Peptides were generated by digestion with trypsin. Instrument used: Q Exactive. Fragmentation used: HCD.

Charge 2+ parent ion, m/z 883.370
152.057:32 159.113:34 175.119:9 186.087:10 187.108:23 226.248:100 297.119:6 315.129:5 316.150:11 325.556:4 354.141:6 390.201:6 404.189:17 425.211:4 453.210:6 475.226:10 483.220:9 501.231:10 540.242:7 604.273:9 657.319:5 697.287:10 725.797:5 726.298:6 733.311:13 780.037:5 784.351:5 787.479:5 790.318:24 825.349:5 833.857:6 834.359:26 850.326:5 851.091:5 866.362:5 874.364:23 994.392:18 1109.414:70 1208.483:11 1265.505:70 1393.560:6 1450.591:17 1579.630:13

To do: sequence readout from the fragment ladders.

At charge 2+, a precursor m/z of 883.370 gives a neutral mass of 1764.725 Da.

y series, C-terminal end first, starting from the mass of water plus a proton (19.018):
y1 175.119: +156.101 = R
y3 404.189: +229.070 = a mass that would fit D + N
y4 475.226: +71.037 = A
y5 604.273: +129.047 = E
y6 733.311: +129.038 = E
y7 834.359: +101.048 = T
y8 994.392: +160.033 = C(+57.02)
y9 1109.414: +115.022 = D
y10 1208.483: +99.069 = V
y11 1265.505: +57.022 = G
y12 1393.560: +128.055 = Q
y13 1450.591: +57.031 = G
y14 1579.630: +129.039 = E
The last y ion falls 186.10 short of MH+, which corresponds to a mass that would fit S + V

b-ion series, N-terminus onward, starting at 1.007 (a proton):
b2 187.108: +186.101 = a mass that would fit S + V
b3 316.150: +129.042 = E
b5 501.231: +185.081 = a mass that would fit A + N, or G + Q
b ion 657.319: +156.088 = a mass that would fit R, or G + V

These steps get as far as {186.101}EGQGVDC(+57.02)TEEA{229.070}R, leaving the gaps open.

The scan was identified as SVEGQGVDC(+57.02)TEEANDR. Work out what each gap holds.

SV weighs 186.100, for the gap of 186.101.
ND weighs 229.070, for the gap of 229.070.
Peptide mass: 1764.722 Da (calculated).

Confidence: almost certain
Explained peaks: a2+ at 159.113, y1+ at 175.119, internal GQ at 186.087, b2+ at 187.108, internal EGQ-H2O at 297.119, internal EGQ at 315.129, b3+ at 316.150, y3+ at 404.189, y4+ at 475.226, b5-H2O+ at 483.220, b5+ at 501.231, b6-H2O+ at 540.242, y5+ at 604.273, b7+ at 657.319, y12++ at 697.287, y13++ at 725.797, y13++ isotope at 726.298, y6+ at 733.311, y14++ at 790.318, y7+ at 834.359, precursor-H2O++ at 874.364, y8+ at 994.392, y9+ at 1109.414, y10+ at 1208.483, y11+ at 1265.505, y12+ at 1393.560, y13+ at 1450.591, y14+ at 1579.630